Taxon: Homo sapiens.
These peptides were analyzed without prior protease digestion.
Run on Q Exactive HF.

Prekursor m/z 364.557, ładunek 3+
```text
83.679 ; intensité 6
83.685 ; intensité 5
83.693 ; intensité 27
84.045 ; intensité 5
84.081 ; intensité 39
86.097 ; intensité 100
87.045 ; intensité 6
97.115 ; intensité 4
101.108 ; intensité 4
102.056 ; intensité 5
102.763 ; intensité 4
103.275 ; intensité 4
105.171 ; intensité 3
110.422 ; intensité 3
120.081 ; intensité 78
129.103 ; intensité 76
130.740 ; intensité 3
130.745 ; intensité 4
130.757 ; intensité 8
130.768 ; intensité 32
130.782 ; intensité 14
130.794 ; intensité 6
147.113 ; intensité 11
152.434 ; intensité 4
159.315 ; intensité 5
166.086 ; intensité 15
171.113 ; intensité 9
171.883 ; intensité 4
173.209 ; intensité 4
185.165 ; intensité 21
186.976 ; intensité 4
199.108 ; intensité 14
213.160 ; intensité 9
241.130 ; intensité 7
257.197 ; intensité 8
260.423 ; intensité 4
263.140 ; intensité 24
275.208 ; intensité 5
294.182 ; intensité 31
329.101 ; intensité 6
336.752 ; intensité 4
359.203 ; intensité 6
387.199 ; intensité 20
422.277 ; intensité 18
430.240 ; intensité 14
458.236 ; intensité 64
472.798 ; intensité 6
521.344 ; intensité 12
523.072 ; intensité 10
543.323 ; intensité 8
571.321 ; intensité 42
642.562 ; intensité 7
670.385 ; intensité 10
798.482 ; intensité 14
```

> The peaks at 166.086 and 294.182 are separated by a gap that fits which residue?
The match is lysine (K): gap 128.096, residue mass 128.095.

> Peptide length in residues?
Residues: 9.

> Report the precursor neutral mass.
M = (m/z − 1.00728) × 3 = 1090.649 Da.

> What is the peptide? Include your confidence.
TREALVKKF [secure]

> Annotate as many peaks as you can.
* 84.045 = immonium E-H2O
* 84.081 = immonium K-NH3
* 86.097 = immonium L/I
* 101.108 = immonium K
* 102.056 = immonium E
* 120.081 = immonium F
* 166.086 = y1
* 185.165 = LV-CO internal
* 213.160 = LV internal
* 241.130 = b2-NH3
* 257.197 = KK internal
* 294.182 = y2
* 359.203 = a3
* 387.199 = b3
* 422.277 = y3
* 430.240 = a4
* 458.236 = b4
* 521.344 = y4
* 543.323 = a5
* 571.321 = b5
* 670.385 = b6
* 798.482 = b7

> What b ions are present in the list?
b3, b4, b5, b6 and b7.